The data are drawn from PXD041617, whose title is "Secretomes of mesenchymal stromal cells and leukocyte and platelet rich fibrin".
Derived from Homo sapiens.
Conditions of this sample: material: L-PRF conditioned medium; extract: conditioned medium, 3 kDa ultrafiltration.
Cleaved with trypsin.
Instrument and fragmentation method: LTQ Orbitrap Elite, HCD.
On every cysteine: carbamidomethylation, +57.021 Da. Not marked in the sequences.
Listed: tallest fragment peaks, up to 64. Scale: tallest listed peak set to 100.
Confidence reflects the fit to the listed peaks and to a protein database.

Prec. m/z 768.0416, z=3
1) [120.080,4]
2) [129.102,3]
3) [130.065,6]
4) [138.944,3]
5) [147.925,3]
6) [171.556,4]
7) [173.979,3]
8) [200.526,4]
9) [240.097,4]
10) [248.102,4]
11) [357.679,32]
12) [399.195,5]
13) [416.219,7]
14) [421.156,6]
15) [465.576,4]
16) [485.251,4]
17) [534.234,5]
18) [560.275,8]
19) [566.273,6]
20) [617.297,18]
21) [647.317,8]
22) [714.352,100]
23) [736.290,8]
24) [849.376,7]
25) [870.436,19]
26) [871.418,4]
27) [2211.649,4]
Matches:
1) SDPYCLLGIEQGVGVPGGSPGSR (0.90)
PTMs: only the fixed ones
Monoisotopic mass: 2301.1059 Da
Precursor mass error: -1.3 ppm
Backbone bonds with an ion: 8 of 22
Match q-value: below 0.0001
Protein: Protein unc-13 homolog D (UNC13D, Q70J99)
Protein's organism: Homo sapiens
Neutral mass: 2301.103 Da
Peak annotations:
ion	m/z
y4+	416.219
y6+	560.275
y7+	617.297
y8+	714.352
y8++	357.679
y10+	870.436
y11++	485.251
b6+	736.290
b7+	849.376
y4-NH3+	399.195
int(PYCL)	534.234
int(PYCLL)	647.317